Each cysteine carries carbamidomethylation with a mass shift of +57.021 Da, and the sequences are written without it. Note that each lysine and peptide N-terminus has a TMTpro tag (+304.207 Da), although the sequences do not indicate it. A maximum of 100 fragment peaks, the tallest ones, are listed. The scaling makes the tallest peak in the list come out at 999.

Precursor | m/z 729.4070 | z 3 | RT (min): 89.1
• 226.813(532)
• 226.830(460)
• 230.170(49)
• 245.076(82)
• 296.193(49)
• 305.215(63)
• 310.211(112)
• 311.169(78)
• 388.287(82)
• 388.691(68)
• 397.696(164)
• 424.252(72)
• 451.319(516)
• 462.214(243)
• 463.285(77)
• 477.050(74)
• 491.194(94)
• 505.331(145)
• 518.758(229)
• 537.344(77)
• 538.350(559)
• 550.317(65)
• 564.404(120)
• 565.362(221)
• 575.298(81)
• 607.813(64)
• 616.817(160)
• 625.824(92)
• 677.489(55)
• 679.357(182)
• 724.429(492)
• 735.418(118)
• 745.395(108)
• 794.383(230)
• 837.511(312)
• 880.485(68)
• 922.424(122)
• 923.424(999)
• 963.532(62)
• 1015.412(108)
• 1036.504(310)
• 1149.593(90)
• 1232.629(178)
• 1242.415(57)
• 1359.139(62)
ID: SASEDELLTVIWSK
Confidence in the match: probable
Modifications: only the fixed ones
Elemental formula: C86[13C]14H162N18[15N]4O31
Matched intensity: 51%
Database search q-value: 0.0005
Protein: RNA polymerase sigma factor 70 region 4 type 2 domain-containing protein (Bd0213, Q6MR83)
Protein positions: 95-108
Residues the ladder does not order: S1-A2, T9-V10
Peak identities: 451.319 is y1 +K | 538.350 is y2 +S | 724.429 is y3 +W | 837.511 is y4 +I | 463.285 is b2 +SA | 550.317 is b3 +S | 679.357 is b4 +E | 794.383 is b5 +D | 923.424 is b6 +E | 1036.504 is b7 +L | 1149.593 is b8 +L | 1232.629 is b9-H2O | 245.076 is int. ED | 305.215 is cleaved tag

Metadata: Material from Bdellovibrio bacteriovorus HD100 was analysed. Sample details: strain: HD100 and K-12 MG1655; material: cell pellet; genotype: wild type; medium: Ca/HEPES buffer. Digestion of the proteins employed trypsin. Source instrument: Orbitrap Fusion Lumos.